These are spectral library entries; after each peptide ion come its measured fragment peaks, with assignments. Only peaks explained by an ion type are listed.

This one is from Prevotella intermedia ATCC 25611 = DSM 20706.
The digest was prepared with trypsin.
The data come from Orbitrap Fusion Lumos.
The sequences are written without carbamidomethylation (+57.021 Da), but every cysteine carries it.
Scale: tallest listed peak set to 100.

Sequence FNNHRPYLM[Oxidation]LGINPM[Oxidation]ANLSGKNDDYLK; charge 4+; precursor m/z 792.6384
(120.080, 45) <immonium F>
(129.102, 44) <y1-H2O>
(130.086, 24) <y1-NH3>
(136.075, 29) <immonium Y>
(147.112, 46) <y1>
(228.133, 11) <internal IN>
(245.095, 29) <b2-NH3>
(260.196, 24) <y2>
(262.119, 17) <b2>
(316.132, 12) <internal PM[Oxidation]A>
(423.259, 25) <y3>
(430.176, 19) <internal NPM[Oxidation]A>
(465.223, 17) <b7 2+>
(520.257, 11) <y9 2+>
(521.763, 19) <b8 2+>
(538.287, 14) <y4>
(595.282, 61) <b9 2+>
(651.824, 25) <b10 2+>
(653.313, 11) <y5>
(669.324, 37) <b5>
(680.334, 80) <b11 2+>
(736.876, 51) <b12 2+>
(767.357, 28) <y6>
(776.640, 38) <precursor-CH4SO 4+>
(776.889, 49) <precursor-CH4SO 4+ 13C>
(777.142, 60) <precursor-CH4SO 4+ 13C2>
(782.872, 13) <y14-NH3 2+>
(785.384, 18) <b13-NH3 2+>
(848.400, 18) <y15 2+>
(901.451, 13) <y17-CH4SO 2+>
(915.939, 13) <b15 2+>
(916.441, 18) <b15 2+ 13C>
(933.455, 19) <y17 2+>
(952.471, 48) <y8>
(1008.489, 12) <b17 2+>
(1039.504, 100) <y9>
(1152.584, 30) <y10>
(1266.631, 29) <y11>
(1337.667, 26) <y12>
(1586.781, 13) <b13>
Est. probability: 99%

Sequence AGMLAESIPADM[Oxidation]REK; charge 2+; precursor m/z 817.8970
(104.052, 15) <immonium M>
(129.102, 5) <y1-H2O>
(260.106, 32) <b3>
(302.152, 5) <internal GML>
(345.195, 10) <a4>
(373.190, 17) <b4>
(416.233, 7) <a5>
(444.228, 10) <b5>
(515.292, 15) <y4-CH4SO>
(579.292, 26) <y4>
(642.292, 13) <b7-H2O>
(660.300, 5) <b7>
(785.899, 8) <precursor-CH4SO 2+>
(798.409, 60) <y7-CH4SO>
(862.407, 100) <y7>
(911.488, 10) <y8-CH4SO>
(975.490, 15) <y8>
(998.525, 16) <y9-CH4SO>
(1062.522, 24) <y9>
(1127.568, 19) <y10-CH4SO>
(1191.565, 29) <y10>
(1198.603, 16) <y11-CH4SO>
(1262.599, 16) <y11>
Est. probability: 99%

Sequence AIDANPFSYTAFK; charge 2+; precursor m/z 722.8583
(120.080, 18) <immonium F>
(129.102, 18) <y1-H2O>
(130.086, 10) <y1-NH3>
(136.075, 31) <immonium Y>
(147.112, 23) <y1>
(157.133, 54) <a2>
(185.128, 38) <b2>
(201.123, 15) <internal ID-CO>
(229.117, 12) <internal ID>
(300.155, 28) <b3>
(301.113, 17) <internal DAN>
(629.327, 9) <y5>
(716.362, 17) <y6>
(960.482, 100) <y8>
(1074.526, 15) <y9>
(1145.549, 13) <y10>
(1260.585, 26) <y11>
Est. probability: 99%

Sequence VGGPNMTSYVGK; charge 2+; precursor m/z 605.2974
(127.086, 19) <internal GP-CO>
(129.102, 52) <a2>
(130.086, 10) <y1-NH3>
(136.075, 23) <immonium Y>
(147.113, 32) <y1>
(155.081, 11) <internal GP>
(157.097, 30) <b2>
(186.123, 13) <a3>
(204.134, 100) <y2>
(212.103, 33) <internal PN>
(214.118, 11) <b3>
(269.125, 16) <internal GPN>
(303.203, 43) <y3>
(408.188, 24) <b5-NH3>
(466.266, 21) <y4>
(490.233, 15) <y9-NH3 2+>
(498.745, 66) <y9 2+>
(499.246, 70) <y9 2+ 13C>
(518.746, 18) <y10-NH3 2+>
(527.256, 13) <y10 2+>
(553.297, 41) <y5>
(654.346, 91) <y6>
(785.387, 47) <y7>
(899.429, 45) <y8>
(996.477, 17) <y9>
(1053.504, 10) <y10>
(1110.523, 39) <y11>
(1111.526, 49) <y11 13C>
Est. probability: 99%